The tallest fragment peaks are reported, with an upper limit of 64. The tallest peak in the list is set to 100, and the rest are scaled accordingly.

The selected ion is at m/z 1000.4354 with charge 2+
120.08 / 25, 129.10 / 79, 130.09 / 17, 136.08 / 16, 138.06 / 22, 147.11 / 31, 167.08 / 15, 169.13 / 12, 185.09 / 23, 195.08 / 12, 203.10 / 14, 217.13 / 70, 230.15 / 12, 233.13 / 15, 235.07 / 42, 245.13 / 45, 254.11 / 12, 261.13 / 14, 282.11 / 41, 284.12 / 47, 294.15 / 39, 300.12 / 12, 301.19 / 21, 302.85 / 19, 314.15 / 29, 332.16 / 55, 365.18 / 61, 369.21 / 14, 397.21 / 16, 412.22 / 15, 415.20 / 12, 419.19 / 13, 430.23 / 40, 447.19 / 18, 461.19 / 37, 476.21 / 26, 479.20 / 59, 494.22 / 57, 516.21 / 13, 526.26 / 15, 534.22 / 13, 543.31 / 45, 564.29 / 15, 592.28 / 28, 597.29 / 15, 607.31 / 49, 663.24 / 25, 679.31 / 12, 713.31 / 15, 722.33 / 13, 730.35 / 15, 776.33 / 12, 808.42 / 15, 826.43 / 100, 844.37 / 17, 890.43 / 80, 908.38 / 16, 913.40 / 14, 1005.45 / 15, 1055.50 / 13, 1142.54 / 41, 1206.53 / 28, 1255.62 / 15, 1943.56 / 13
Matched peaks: {"147.11": "y1+", "294.15": "y2+", "365.18": "y3+", "494.22": "y4+", "607.31": "y5+", "890.43": "y8+", "1005.45": "y9+", "1206.53": "y11+", "300.12": "b3+", "447.19": "b4+", "534.22": "b5+", "129.10": "y1-H2O+", "130.09": "y1-NH3+", "230.15": "y2-CH4SO+", "301.19": "y3-CH4SO+", "430.23": "y4-CH4SO+", "476.21": "y4-H2O+", "543.31": "y5-CH4SO+", "826.43": "y8-CH4SO+", "1055.50": "y10-CH4SO+", "1255.62": "y12-CH4SO+", "282.11": "b3-H2O+", "516.21": "b5-H2O+", "663.24": "b6-H2O+", "776.33": "b7-H2O+", "419.19": "a4+", "284.12": "internal-DPA", "314.15": "internal-SPF-H2O", "332.16": "internal-SPF", "397.21": "internal-PADI", "479.20": "internal-PFSM[Oxidation]", "592.28": "internal-PFSM[Oxidation]I", "597.29": "internal-PADIEA", "679.31": "internal-PFSM[Oxidation]IS", "120.08": "imm F"}
Candidate: DSPFSM[Oxidation]ISNDPADIEAM[Oxidation]K [0.99]
PTMs: oxidation on M6 and oxidation on M17
Molecular formula: C83H130N20O33S2
Precursor error: +0.6 ppm
Explained intensity: 66%
Measured neutral mass: 1998.856 Da

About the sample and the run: Conditions of this sample: material: conidial surface peptides (trypsin shaving); medium: potato dextrose agar. The sample was digested using trypsin. The experiment used Q Exactive HF as its mass spectrometer.